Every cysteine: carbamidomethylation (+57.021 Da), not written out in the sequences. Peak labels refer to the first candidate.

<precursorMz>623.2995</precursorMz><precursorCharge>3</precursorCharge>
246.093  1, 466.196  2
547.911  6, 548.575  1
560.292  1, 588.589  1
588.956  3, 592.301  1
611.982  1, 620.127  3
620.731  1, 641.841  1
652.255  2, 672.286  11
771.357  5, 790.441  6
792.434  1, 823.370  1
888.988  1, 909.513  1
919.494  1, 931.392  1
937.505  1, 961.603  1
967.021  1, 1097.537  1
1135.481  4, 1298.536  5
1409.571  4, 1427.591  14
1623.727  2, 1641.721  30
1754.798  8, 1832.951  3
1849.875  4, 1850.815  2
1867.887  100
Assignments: 672.286 -> y5; 771.357 -> y6 +V; 931.392 -> y7 +C; 466.196 -> y7++; 1135.481 -> y9 +GF; 1298.536 -> y10 +Y; 1427.591 -> y11 +E; 1641.721 -> y12 +K(hib); 547.911 -> y12+++; 1754.798 -> y13 +L; 790.441 -> b6; 937.505 -> b7 +F; 1097.537 -> b8 +C; 1409.571 -> y11-H2O; 1623.727 -> y12-H2O; 919.494 -> b7-H2O; 909.513 -> a7; 1867.887 -> p
Peptide call: LLK(hib)EYGFCVMDNHR
How sure: more likely than not

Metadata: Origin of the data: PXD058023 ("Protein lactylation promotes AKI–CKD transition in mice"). Source organism: Mus musculus. Recorded for this sample: material: kidney. Digestion of the proteins employed trypsin. The spectra were recorded on timsTOF Pro. Where isotope peaks gave a fragment's charge, it was converted to its singly charged m/z.